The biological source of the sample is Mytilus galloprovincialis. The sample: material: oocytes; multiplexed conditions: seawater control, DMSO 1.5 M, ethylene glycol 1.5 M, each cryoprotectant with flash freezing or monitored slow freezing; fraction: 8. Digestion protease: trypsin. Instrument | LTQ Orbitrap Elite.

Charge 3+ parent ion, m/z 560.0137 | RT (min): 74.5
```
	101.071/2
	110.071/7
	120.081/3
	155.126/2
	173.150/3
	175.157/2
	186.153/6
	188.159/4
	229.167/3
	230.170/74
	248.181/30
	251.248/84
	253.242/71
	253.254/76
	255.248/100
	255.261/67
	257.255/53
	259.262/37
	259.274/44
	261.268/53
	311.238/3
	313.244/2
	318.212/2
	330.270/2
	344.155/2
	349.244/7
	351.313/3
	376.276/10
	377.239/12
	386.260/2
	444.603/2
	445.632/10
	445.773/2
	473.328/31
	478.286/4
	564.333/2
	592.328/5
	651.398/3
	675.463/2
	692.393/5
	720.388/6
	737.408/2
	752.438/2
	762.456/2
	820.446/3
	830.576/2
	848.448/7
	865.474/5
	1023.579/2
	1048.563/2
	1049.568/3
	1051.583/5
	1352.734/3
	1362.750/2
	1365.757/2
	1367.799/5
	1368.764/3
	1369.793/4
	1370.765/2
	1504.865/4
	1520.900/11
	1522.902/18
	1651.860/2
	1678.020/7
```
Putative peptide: (tmt)-FTNQQK(tmt)PK(tmt) (confidence 90%)
Elemental formula: C68[13C]12H131N16[15N]3O19 | Mass error: +0.6 ppm | Matched intensity: 19% | Bond coverage: 7 of 7 | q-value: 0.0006 | Neutral mass: 1677.019 Da | Order not shown by the fragments: none
Assignments: 101.071 (imm. Q); 120.081 (imm. F); 230.170 (intact tag); 349.244 (a1); 376.276 (y1); 377.239 (b1); 473.328 (y2); 478.286 (b2); 564.333 (a3); 592.328 (b3); 651.398 (y7++); 692.393 (a4); 720.388 (b4); 820.446 (a5); 848.448 (b5); 1678.020 (prec)